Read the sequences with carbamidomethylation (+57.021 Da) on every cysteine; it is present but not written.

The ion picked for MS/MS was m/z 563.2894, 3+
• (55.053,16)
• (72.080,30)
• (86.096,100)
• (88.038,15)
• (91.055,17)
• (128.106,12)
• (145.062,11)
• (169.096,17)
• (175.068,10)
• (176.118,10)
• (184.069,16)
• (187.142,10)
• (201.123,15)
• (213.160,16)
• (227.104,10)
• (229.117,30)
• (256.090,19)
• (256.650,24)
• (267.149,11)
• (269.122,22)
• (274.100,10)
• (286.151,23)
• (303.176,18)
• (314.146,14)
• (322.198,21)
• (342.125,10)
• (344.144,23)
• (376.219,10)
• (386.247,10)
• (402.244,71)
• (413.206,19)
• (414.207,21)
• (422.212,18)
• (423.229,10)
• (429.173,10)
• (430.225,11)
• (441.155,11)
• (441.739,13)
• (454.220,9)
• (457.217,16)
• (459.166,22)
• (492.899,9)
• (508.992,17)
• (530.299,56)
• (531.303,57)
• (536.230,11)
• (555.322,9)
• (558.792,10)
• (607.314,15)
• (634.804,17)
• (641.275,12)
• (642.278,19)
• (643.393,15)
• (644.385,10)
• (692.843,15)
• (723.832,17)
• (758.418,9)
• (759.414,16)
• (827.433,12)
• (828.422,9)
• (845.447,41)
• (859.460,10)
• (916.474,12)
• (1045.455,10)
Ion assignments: y2 +QR at 303.176, y3 +V at 402.244, y4 +Q at 530.299, y5 +L at 643.393, y5^2 at 322.198, y6 +D at 758.418, y7 +S at 845.447, y7^2 at 423.229, y8 +A at 916.474, b2 +LD at 229.117, b3 +D at 344.144, b10 at 1045.455, y2-NH3 at 286.151, y7-H2O at 827.433, y7-NH3 at 828.422, y11-H2O^2 at 607.314, a2 at 201.123, internal-ASD-H2O at 256.090, internal-ASD at 274.100, internal-DDLD at 459.166, imm V at 72.080, imm L/I at 86.096, imm D at 88.038
Suggested sequence: LDDLDLSASDLQVQR
Probability: 99%
Modified residues: none | Mass error: +2.3 ppm | Intensity explained: 49% | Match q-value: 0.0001 | Precursor neutral mass: 1686.846 Da | Order not shown by the fragments: L1-D2, L4-S7, Q14-R15

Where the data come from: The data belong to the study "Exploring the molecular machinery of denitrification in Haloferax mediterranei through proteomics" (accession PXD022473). The specimen is from Haloferax mediterranei ATCC 33500. The study characterises the membrane proteome of the haloarchaeon Haloferax mediterranei grown anaerobically with nitrate (denitrifying conditions). Membranes were solubilised with Triton X-100 into micelles, which were enriched for denitrification enzymes by two anion-exchange chromatography steps, and the crude extract and eluates were analysed by LC-MS/MS. Recorded for this sample: strain: R-4 (ATCC 33500); material: membrane fraction (detergent micelles); genotype: wild type; treatment: anaerobic with 50 mM nitrate (denitrifying); time: 6 days anaerobic incubation; medium: 20% salt water with 0.5% yeast extract; extract: Triton X-100 solubilised membrane proteins; method: reversed-phase peptide LC, positive ESI QTOF, Auto MS/MS. Enzymatic digestion was performed using trypsin. Note that fragmentation was by CID.